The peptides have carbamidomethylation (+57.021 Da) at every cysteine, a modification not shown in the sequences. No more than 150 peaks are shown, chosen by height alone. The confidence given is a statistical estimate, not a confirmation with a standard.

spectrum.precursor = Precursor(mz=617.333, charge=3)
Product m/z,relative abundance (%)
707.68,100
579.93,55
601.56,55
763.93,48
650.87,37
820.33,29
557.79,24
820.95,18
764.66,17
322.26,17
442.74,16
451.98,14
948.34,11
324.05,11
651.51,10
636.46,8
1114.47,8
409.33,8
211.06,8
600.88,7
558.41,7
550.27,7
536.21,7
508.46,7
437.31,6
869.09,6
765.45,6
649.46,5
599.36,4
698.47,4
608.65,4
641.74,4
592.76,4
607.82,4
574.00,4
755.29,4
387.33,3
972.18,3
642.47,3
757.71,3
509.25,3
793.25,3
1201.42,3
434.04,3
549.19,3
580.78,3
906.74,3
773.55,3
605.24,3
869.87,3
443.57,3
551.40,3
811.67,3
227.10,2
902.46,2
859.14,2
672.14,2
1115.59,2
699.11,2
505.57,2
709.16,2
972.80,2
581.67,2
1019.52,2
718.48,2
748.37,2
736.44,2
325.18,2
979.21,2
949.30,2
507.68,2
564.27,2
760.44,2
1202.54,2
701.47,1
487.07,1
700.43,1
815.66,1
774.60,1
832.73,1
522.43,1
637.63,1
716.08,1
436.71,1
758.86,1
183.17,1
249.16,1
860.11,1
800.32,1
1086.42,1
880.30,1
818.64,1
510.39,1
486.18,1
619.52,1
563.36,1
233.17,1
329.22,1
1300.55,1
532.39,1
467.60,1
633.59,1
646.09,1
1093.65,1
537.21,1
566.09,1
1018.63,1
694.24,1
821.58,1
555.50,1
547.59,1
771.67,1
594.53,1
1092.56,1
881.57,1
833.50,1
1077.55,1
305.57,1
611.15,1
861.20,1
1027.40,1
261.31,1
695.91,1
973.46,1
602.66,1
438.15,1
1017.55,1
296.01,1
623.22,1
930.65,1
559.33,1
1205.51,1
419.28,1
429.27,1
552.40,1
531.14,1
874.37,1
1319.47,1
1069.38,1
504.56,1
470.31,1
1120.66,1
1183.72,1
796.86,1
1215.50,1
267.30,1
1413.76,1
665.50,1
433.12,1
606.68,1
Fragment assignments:
mz,ion
707.68,y12(2+)
579.93,y15(3+)
601.56,y10(2+)
763.93,y13(2+)
650.87,y11(2+)
820.33,y14(2+)
557.79,y9(2+)
322.26,y2
451.98,y7(2+)
948.34,b9
324.05,b3
636.46,y5
1114.47,y9
409.33,a4
211.06,b2
550.27,b5
437.31,b4
869.09,y15(2+)
649.46,b6
607.82,b11(2+)
387.33,y6(2+)
1201.42,y10
773.55,y6
551.40,b5+i
902.46,y7
672.14,b12(2+)
1115.59,y9+i
949.30,b9+i
1202.54,y10+i
774.60,y6+i
637.63,y5+i
438.15,b4+i
Top hit: IPLILVSPDEHQGEFR - near certain
Modifications: none; Elemental formula: C84H132N22O25; Calculated monoisotopic mass: 1848.9734 Da; Intensity explained: 64%; Backbone bonds with an ion: 12 of 15; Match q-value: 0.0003; Order not shown by the fragments: P8-D9, G13-E14, F15-R16

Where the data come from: Species in the dataset: Acetobacterium wieringae and Anaerotignum neopropionicum DSM 3847. The sample: strain: Acetobacterium wieringae strain JM + Anaerotignum neopropionicum DSM 3847; material: cell pellet; treatment: carbon monoxide with 20 mM acetate; medium: basal medium with 1 mM formate, 0.1 g/L yeast extract, 20 mM acetate, CO/N2/CO2 (50:30:20) headspace; time: day 4; extract: SDS lysate, in-gel trypsin digest; fraction: gel slice 1. Proteins were subjected to digestion with trypsin. Tandem mass spectra were obtained on LTQ Orbitrap by means of CID fragmentation. Fragments were measured at unit resolution, so match them within 0.5 m/z.